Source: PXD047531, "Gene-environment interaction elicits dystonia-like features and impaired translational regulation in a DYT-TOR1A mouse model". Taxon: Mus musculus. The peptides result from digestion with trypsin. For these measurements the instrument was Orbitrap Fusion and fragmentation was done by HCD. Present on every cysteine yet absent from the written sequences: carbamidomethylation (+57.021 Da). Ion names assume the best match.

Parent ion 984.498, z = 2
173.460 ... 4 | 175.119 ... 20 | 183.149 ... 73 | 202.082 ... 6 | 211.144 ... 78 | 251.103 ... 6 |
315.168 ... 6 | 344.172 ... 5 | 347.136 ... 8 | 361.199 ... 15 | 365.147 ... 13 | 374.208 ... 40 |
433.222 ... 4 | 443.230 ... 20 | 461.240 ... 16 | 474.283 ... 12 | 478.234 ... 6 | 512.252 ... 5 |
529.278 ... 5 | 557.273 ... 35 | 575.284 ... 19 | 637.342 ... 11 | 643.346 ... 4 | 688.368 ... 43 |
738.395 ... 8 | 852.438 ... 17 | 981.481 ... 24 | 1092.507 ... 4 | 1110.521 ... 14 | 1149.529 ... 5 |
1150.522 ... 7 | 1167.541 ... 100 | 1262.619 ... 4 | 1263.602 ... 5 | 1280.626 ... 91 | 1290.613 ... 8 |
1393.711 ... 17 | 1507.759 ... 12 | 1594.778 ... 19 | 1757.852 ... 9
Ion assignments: 1167.54 (y9), 1280.63 (y10), 211.14 (b2), 183.15 (a2), 688.37 (b6), 374.21 (b3), 557.27 (b5-H2O), 981.48 (y7), 175.12 (y1), 443.23 (b4-H2O), 575.28 (b5), 1594.78 (y13), 852.44 (y6), 1393.71 (y11), 461.24 (b4), 361.20 (y2), 1110.52 (y8), 365.15 (internal-YSN), 474.28 (y3), 1507.76 (y12), 637.34 (y4), 1757.85 (y14), 347.14 (internal-YSN-H2O), 738.40 (y5), 1150.52 (y9-NH3), 478.23 (internal-LYSN), 202.08 (internal-SN), 315.17 (internal-SNI), 251.10 (internal-YS), 344.17 (y2-NH3), 1149.53 (y9-H2O), 1263.60 (y10-NH3), 1262.62 (y10-H2O), 1092.51 (y8-H2O)
Top hit: [Delta:H(2)C(2)]-ALYSNILGEENTYLWR
Certainty: 0.90
Matched intensity: 96% | Source protein: Solute carrier family 25 member 3 (Slc25a3, Q8VEM8)